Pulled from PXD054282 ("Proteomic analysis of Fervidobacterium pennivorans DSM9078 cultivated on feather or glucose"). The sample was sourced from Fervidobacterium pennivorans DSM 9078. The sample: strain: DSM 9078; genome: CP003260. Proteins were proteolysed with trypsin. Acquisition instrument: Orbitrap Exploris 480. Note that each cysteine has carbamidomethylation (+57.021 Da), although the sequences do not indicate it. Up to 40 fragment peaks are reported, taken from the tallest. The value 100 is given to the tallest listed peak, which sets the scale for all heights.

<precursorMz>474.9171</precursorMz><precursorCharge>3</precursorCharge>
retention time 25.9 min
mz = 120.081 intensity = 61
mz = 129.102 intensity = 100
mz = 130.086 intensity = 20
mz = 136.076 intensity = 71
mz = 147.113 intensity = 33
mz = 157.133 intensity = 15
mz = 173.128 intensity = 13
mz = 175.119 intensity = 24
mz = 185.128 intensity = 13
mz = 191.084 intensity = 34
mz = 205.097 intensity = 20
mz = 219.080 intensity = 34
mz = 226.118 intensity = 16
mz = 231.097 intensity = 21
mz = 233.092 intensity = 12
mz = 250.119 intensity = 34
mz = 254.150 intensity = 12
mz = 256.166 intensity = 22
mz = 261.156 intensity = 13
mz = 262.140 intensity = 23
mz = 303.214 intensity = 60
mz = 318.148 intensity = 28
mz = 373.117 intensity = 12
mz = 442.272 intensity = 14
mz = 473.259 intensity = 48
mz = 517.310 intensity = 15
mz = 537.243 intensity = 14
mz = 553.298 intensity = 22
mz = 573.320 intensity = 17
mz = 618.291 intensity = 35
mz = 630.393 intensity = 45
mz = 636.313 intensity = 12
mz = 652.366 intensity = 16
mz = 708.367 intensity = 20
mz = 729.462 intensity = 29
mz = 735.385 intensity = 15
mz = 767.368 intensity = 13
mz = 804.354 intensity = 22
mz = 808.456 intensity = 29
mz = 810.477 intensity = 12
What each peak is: 129.102 y1-H2O+, 130.086 y1-NH3+, 136.076 imm(Y), 147.113 y1+, 250.119 a2+, 256.166 internal-GVV, 262.140 y2+, 473.259 y8++, 553.298 y4+, 573.320 y10++, 652.366 y5+, 808.456 y7+
Putative peptide: NYSIHGVVYKDK [99%]
Mods: none
Monoisotopic mass: 1421.7303 Da
Neutral mass: 1421.729 Da